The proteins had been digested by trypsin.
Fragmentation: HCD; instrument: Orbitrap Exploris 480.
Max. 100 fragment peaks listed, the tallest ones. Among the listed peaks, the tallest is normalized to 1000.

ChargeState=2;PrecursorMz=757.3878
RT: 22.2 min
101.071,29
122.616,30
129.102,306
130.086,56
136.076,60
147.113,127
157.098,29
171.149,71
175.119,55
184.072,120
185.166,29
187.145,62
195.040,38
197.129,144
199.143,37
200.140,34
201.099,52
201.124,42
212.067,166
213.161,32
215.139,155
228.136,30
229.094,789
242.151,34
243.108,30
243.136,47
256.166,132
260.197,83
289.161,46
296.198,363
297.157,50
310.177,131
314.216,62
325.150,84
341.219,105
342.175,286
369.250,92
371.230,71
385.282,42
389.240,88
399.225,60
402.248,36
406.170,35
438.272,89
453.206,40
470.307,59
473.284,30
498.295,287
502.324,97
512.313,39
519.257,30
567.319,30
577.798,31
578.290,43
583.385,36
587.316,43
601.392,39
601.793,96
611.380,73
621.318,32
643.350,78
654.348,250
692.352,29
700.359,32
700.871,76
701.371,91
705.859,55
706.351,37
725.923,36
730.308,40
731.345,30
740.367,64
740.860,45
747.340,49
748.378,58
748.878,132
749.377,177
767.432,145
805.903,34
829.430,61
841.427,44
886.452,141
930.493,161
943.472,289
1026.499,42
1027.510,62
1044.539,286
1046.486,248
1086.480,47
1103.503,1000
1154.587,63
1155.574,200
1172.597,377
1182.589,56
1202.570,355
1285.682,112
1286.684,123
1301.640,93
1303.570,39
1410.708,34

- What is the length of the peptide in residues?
  It has 12 residues.

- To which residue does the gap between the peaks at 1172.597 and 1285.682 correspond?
  Spacing 113.085 -> leucine or isoleucine (L/I), residue mass 113.084.

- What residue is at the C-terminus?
  K, that is, lysine.

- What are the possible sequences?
  NNIQNYISEKYK (almost certain, 99%)

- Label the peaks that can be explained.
  101.071: imm(Q) | 129.102: y1-H2O | 130.086: y1-NH3 | 136.076: imm(Y) | 147.113: y1 | 201.099: a2 | 212.067: b2-NH3 | 229.094: b2 | 310.177: y2 | 325.150: b3-NH3 | 342.175: b3 | 406.170: internal-QNY | 438.272: y3 | 453.206: b4-NH3 | 519.257: internal-IQNY | 567.319: y4 | 577.798: y9-H2O(2+) | 578.290: y9-NH3(2+) | 643.350: y10(2+) | 654.348: y5 | 747.340: b6 | 748.378: p-H2O(2+) | 748.878: p-NH3(2+) | 749.377: p-NH3(2+) 13C | 767.432: y6 | 930.493: y7 | 1027.510: y8-NH3 | 1044.539: y8 | 1154.587: y9-H2O | 1155.574: y9-NH3 | 1172.597: y9 | 1285.682: y10 | 1286.684: y10 13C

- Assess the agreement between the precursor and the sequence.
  The deviation from the calculated m/z of 757.3859 is +2.5 ppm.

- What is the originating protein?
  Protein pelota homolog (pelA, Q6M133, Methanococcus maripaludis), residues 205 to 216.

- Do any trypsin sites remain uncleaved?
  1 altogether: after K10.

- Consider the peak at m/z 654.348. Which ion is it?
  m/z 654.348: y5, the last 5 residues (SEKYK), charge 1+.